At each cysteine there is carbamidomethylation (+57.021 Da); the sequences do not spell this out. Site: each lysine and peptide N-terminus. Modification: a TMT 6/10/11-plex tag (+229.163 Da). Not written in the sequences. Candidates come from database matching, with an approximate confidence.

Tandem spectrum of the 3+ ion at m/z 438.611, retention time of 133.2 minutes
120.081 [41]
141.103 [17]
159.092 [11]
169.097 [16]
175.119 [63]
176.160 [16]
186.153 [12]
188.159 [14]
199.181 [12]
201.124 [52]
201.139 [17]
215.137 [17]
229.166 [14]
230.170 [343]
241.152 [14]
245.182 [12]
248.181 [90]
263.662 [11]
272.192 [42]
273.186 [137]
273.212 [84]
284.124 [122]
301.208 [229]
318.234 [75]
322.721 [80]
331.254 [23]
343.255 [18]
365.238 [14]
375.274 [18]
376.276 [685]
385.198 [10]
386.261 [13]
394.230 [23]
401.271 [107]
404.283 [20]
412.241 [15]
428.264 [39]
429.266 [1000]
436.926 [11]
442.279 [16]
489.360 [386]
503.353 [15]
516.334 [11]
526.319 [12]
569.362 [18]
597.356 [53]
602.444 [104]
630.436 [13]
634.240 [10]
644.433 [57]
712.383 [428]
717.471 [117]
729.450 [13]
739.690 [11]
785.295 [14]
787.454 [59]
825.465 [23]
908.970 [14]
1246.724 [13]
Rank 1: AQAPDILK, probability 0.75; alternatively AQPADILK, probability 0.20
These differ by one swap of neighbours.
Observed mass: 1312.811 Da
Matched peaks, assuming the first:
120.081 [41] (?)
141.103 [17] (int(AP-CO))
159.092 [11] (?)
169.097 [16] (int(AP))
175.119 [63] (?)
176.160 [16] (?)
186.153 [12] (?)
188.159 [14] (?)
199.181 [12] (?)
201.124 [52] (?)
201.139 [17] (?)
215.137 [17] (?)
229.166 [14] (?)
230.170 [343] (cleaved tag)
241.152 [14] (?)
245.182 [12] (y2++)
248.181 [90] (?)
263.662 [11] (?)
272.192 [42] (?)
273.186 [137] (?)
273.212 [84] (a1)
284.124 [122] (int(APD))
301.208 [229] (b1)
318.234 [75] (?)
322.721 [80] (?)
331.254 [23] (?)
343.255 [18] (?)
365.238 [14] (?)
375.274 [18] (?)
376.276 [685] (y1)
385.198 [10] (?)
386.261 [13] (?)
394.230 [23] (?)
401.271 [107] (a2)
404.283 [20] (?)
412.241 [15] (b2-NH3)
428.264 [39] (?)
429.266 [1000] (b2)
436.926 [11] (?)
442.279 [16] (?)
489.360 [386] (y2)
503.353 [15] (?)
516.334 [11] (?)
526.319 [12] (?)
569.362 [18] (a4)
597.356 [53] (b4)
602.444 [104] (y3)
630.436 [13] (?)
634.240 [10] (?)
644.433 [57] (?)
712.383 [428] (b5)
717.471 [117] (y4)
729.450 [13] (?)
739.690 [11] (?)
785.295 [14] (?)
787.454 [59] (?)
825.465 [23] (b6)
908.970 [14] (?)
1246.724 [13] (?)

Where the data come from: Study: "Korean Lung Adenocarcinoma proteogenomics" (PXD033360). Species: Homo sapiens. The sample: material: lung tissue; clinical group: never-smoker lung adenocarcinoma without EGFR or ALK alteration; extract: tryptic peptides, high-pH reversed-phase fraction, global proteome; fraction: 24. Protein digestion was performed with trypsin. Peptides were fragmented with HCD and the spectra were recorded on Q Exactive.